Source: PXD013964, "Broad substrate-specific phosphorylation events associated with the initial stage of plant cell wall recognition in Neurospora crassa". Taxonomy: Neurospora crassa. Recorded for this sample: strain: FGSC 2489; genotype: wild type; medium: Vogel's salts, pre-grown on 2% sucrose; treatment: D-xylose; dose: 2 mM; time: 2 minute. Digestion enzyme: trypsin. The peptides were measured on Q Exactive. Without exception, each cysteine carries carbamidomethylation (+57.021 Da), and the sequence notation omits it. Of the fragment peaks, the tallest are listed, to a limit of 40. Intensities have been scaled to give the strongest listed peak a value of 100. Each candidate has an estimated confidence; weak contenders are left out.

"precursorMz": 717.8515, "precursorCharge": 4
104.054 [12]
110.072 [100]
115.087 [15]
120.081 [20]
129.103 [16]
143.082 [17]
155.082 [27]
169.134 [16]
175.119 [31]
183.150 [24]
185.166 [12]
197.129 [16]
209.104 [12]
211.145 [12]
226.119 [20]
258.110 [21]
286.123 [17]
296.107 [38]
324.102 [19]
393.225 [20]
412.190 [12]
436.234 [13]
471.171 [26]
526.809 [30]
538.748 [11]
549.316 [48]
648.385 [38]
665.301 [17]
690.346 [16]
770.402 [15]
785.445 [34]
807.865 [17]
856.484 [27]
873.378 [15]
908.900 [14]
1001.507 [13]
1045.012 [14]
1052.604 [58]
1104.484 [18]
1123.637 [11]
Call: AADATAHANSGHPGAPMGMAPVAHVLFNR
ID confidence: 99%
Intensity explained: 78% | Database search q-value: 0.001 | From protein: Transketolase (NCU01328, F5HDV2) | Species: Neurospora crassa | Precursor neutral mass: 2867.377 Da | Termini: one end was not made by the enzyme | Order not fixed by the main ion series: A4-N9, S10-H12, P13-A15, P16-G18, P21-V22, F27-N28
Assigned peaks:
110.072 immonium H
1052.604 y(9)
549.316 y(4)
648.385 y(5)
785.445 y(6)
175.119 y(1)
526.809 y(9)^2+
856.484 y(7)
155.082 PG internal
258.110 b(3)
393.225 y(6)^2+
120.081 immonium F
226.119 PGA internal
1104.484 b(12)
286.123 PMG internal
665.301 b(15)^2+
807.865 b(18)^2+
143.082 b(2)
169.134 PV-28 internal
197.129 PV internal
873.378 b(19)^2+
770.402 y(14)^2+
115.087 a(2)
908.900 b(20)^2+
436.234 y(3)
104.054 immonium M
412.190 b(9)^2+
209.104 AH internal
1123.637 y(10)